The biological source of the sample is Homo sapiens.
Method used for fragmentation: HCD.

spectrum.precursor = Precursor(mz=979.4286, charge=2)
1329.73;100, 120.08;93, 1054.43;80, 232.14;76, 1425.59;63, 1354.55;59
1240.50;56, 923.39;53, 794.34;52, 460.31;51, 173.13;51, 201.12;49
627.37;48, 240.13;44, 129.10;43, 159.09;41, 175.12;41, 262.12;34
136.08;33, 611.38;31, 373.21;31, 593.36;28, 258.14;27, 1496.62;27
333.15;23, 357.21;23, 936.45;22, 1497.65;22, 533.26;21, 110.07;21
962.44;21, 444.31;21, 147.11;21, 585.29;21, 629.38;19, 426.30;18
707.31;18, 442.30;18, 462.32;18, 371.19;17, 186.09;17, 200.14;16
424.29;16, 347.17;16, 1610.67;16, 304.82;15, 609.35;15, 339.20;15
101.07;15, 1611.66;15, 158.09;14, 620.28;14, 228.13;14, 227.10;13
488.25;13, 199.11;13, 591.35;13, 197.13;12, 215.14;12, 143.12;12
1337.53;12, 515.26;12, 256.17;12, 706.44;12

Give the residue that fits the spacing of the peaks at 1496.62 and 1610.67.
Taking the difference yields 114.05, in agreement with asparagine (N), residue mass 114.04.

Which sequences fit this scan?
SLFNAANWMESSSWDGR
Reliability: firm

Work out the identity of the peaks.
175.12 = y1; 232.14 = y2; 347.17 = y3; 620.28 = y5; 707.31 = y6; 794.34 = y7; 923.39 = y8; 1054.43 = y9; 1240.50 = y10; 1354.55 = y11; 1496.62 = y13; 1610.67 = y14; 201.12 = b2; 533.26 = b5; 1425.59 = b13; 158.09 = y1-NH3; 1337.53 = y11-NH3; 515.26 = b5-H2O; 173.13 = a2; 186.09 = int NA; 262.12 = int FN; 333.15 = int FNA; 120.08 = F immonium; 159.09 = W immonium